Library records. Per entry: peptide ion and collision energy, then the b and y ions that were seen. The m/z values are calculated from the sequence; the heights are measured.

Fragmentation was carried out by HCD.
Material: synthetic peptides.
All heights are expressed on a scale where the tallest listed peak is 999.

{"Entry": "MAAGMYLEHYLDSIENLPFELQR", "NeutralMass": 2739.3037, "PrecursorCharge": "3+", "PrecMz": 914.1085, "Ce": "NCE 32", "masses": [789.425,203.085,175.119,1016.552,1145.595,1280.580,1395.607,274.122,692.373,902.509,1167.496,1004.433,1482.639,331.143,395.216,698.307,976.450,640.794], "heights": [999,360,260,150,140,130,130,120,120,110,110,100,100,90,80,80,70,50], "assignment": ["y6","b2","y1","y8","y9","b11","b12","b3","y5","y7","b10","b9","b13","b4","y6²⁺","b12²⁺","b17²⁺","b11²⁺"]}

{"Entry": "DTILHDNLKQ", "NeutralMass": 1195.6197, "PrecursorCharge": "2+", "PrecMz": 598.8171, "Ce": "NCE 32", "masses": [147.076,809.379,754.384,922.463,867.468,217.082,275.171,330.166,695.336,580.309,377.696,617.325,1050.558,434.238,502.298,490.780,541.304,980.552,443.250,388.255,405.193], "heights": [999,809,769,739,430,420,410,370,360,260,220,210,160,150,110,100,90,90,80,30,20], "assignment": ["y1","b7","y6","b8","y7","b2","y2","b3","b6","b5","y6²⁺","y5","b9","y7²⁺","y4","y8²⁺","y9²⁺","y8","b4","y3","b7²⁺"]}

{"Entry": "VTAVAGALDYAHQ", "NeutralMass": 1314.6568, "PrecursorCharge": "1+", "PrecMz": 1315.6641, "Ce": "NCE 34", "masses": [284.135,518.236,355.172,633.263,272.160,570.325,746.347,874.405,945.442,147.076,371.229,798.436,1169.595,499.287,442.266,817.384,683.409,201.123,961.499,1115.548,1032.536,1044.511,1216.596], "heights": [999,310,250,230,210,190,160,160,160,130,120,120,110,100,90,90,70,40,40,40,30,30,20], "assignment": ["y2","y4","y3","y5","b3","b7","y6","y8","y9","y1","b4","b9","b12","b6","b5","y7","b8","b2","b10","y11","b11","y10","y12"]}

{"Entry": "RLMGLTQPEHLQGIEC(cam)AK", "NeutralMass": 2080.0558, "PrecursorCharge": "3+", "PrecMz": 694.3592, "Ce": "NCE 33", "masses": [800.445,1026.540,582.303,147.113,731.385,677.329,918.471,378.181,571.338,672.386,805.387,702.874,528.269,852.448,507.223,641.316,638.845,1055.530,218.150,787.927,1281.626,620.307,201.120,458.254,1163.599,336.697,401.233,932.464,449.252,897.497,1184.573,1276.683,400.726,967.982], "heights": [999,862,764,548,529,509,411,372,372,372,372,294,274,255,235,235,215,215,196,157,157,137,118,118,98,78,78,78,59,59,59,59,39,39], "assignment": ["b7","b9","b10²⁺","y1","b13²⁺","y6","y8","y3","b5","b6","y7","b12²⁺","y9²⁺","b15²⁺","y4","y11²⁺","b11²⁺","y9","y2","b14²⁺","y11","y5","b3²⁺","b4","b10","b6²⁺","b3","b16²⁺","b8²⁺","b8","y10","b11","b7²⁺","b17²⁺"]}

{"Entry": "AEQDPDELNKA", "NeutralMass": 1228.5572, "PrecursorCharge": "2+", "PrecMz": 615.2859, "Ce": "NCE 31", "masses": [786.399,201.087,901.426,332.193,393.703,1029.485,218.150,574.320,329.146,444.173,445.277,689.346,515.246,785.295,898.379,1140.517,451.217], "heights": [999,360,320,180,180,160,130,120,110,110,110,80,40,30,30,20,10], "assignment": ["y7","b2","y8","y3","y7²⁺","y9","y2","y5","b3","b4","y4","y6","y9²⁺","b7","b8","b10","y8²⁺"]}

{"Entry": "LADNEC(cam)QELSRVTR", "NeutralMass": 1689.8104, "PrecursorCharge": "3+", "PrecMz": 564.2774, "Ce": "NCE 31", "masses": [753.852,789.370,696.338,574.796,185.128,639.317,494.780,300.155,430.751,175.119,309.688,366.230,758.857], "heights": [999,629,330,230,140,140,60,30,30,20,20,20,10], "assignment": ["y12²⁺","y13²⁺","y11²⁺","y9²⁺","b2","y10²⁺","y8²⁺","b3","y7²⁺","y1","y5²⁺","y6²⁺","b13²⁺"]}